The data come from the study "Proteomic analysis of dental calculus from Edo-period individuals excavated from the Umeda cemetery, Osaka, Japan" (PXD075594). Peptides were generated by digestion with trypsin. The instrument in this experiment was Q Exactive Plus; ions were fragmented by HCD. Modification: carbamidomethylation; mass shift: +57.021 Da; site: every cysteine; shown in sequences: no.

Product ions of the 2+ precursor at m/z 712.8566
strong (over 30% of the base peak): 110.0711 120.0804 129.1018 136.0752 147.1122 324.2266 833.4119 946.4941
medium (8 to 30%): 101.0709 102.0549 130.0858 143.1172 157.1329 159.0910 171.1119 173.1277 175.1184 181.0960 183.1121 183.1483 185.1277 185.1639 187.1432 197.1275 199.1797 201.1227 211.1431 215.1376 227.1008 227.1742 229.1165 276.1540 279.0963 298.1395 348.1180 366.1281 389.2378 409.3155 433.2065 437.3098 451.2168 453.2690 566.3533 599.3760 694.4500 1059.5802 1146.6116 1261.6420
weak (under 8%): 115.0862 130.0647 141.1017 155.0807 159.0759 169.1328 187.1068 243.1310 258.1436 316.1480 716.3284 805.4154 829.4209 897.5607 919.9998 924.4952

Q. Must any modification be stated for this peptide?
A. No.

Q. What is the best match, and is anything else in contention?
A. YDSILGRFPEEV (firm)

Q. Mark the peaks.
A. immonium Y at 136.0752, immonium F at 120.0804, y8 at 946.4941, y7 at 833.4119, y2-H2O at 229.1165, y9 at 1059.5802, immonium E at 102.0549, b2 at 279.0963, int(DSI-H2O) at 298.1395, b3-H2O at 348.1180, y10 at 1146.6116, y11 at 1261.6420, b3 at 366.1281, int(DSI) at 316.1480, b7 at 805.4154

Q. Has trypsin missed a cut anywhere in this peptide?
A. The enzyme failed to cut after R7, giving a count of 1.